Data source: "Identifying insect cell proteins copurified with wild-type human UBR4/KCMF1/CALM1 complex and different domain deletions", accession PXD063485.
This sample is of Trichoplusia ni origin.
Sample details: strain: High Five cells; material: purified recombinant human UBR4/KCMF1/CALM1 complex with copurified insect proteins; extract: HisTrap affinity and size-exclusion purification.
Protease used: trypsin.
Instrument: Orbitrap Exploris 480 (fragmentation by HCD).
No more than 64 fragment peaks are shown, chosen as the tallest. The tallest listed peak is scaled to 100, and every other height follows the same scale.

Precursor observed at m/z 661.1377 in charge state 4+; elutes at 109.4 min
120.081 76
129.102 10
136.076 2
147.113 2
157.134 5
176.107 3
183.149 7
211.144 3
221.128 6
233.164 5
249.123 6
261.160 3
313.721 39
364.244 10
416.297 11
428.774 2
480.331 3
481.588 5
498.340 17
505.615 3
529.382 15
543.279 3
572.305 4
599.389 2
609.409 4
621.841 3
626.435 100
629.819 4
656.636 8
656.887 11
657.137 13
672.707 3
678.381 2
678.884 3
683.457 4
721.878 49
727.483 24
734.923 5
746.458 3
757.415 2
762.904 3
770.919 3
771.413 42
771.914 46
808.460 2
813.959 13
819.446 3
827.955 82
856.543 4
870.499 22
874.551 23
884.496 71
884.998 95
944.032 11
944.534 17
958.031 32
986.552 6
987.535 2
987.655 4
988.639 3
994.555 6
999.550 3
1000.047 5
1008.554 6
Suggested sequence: ALDNRLFNVRQDVLLFTPILRK
Confidence: fairly confident, 90%
Alternatives: none
Modifications: none
Theoretical neutral mass: 2640.5228 Da
Cleavages seen: 9 of 21
From protein: Nuclear pore complex protein Nup85 (LOC113492237, A0A7E5VAW0)
Protein's organism: Trichoplusia ni
Measured neutral mass: 2640.522 Da
Identified fragments: imm(F) = 120.081 | y1-H2O = 129.102 | y1 = 147.113 | a2 = 157.134 | internal-PI-CO = 183.149 | internal-PI = 211.144 | internal-FT-CO = 221.128 | internal-LF-CO = 233.164 | internal-FT = 249.123 | internal-LF = 261.160 | y5^2 = 313.721 | y6^2 = 364.244 | y3 = 416.297 | y7-H2O^2 = 428.774 | internal-PILR = 480.331 | b12^3 = 481.588 | y4 = 529.382 | y5-NH3 = 609.409 | y5 = 626.435 | prec-H2O^4 = 656.636 | prec-NH3^4 = 656.887 | prec-NH3^4 13C = 657.137 | b17^3 = 672.707 | b12^2 = 721.878 | y6 = 727.483 | b13-NH3^2 = 762.904 | b13^2 = 771.413 | b13^2 13C = 771.914 | b14-NH3^2 = 819.446 | b14^2 = 827.955 | y7-H2O = 856.543 | y7 = 874.551 | b15^2 = 884.496 | b15^2 13C = 884.998 | b16^2 = 958.031 | b17-H2O^2 = 999.550 | b17-NH3^2 = 1000.047 | b17^2 = 1008.554